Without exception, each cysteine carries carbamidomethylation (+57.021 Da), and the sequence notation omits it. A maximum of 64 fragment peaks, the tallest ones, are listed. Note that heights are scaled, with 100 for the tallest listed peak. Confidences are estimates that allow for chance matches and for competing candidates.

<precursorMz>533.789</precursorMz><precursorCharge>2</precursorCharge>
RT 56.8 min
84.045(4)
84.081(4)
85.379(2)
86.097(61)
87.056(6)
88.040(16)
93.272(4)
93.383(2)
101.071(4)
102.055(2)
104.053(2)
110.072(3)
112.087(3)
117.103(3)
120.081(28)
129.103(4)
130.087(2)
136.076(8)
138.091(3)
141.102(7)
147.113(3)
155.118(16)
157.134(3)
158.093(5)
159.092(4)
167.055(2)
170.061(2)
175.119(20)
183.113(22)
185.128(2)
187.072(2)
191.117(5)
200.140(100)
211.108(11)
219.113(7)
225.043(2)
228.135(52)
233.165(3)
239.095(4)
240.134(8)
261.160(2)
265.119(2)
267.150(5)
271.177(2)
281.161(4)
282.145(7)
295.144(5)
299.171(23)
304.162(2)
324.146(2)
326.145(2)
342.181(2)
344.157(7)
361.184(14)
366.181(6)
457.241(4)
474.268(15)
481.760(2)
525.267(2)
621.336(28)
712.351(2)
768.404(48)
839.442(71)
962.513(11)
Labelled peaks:
175.119: y1+
304.162: y2+
361.184: y3+
474.268: y4+
621.336: y5+
768.404: y6+
839.442: y7+
228.135: b2+
299.171: b3+
158.093: y1-NH3+
344.157: y3-NH3+
457.241: y4-NH3+
211.108: b2-NH3+
281.161: b3-H2O+
282.145: b3-NH3+
87.056: a1+
200.140: a2+
271.177: a3+
157.134: internal LA-CO
185.128: internal LA
187.072: internal GE
191.117: internal AF-CO
219.113: internal AF
233.165: internal FI-CO
261.160: internal FI
267.150: internal FF-CO
295.144: internal FF
366.181: internal AFF
84.045: imm. E-H2O
86.097: imm. L/I
102.055: imm. E
112.087: imm. R-NH3
120.081: imm. F
Putative IDs:
  NLAFFIGER - very strong, 99%
Theoretical neutral mass: 1065.5607 Da

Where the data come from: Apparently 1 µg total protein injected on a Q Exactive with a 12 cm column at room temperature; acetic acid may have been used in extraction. The proteins were cleaved with trypsin. Fragmentation technique: HCD.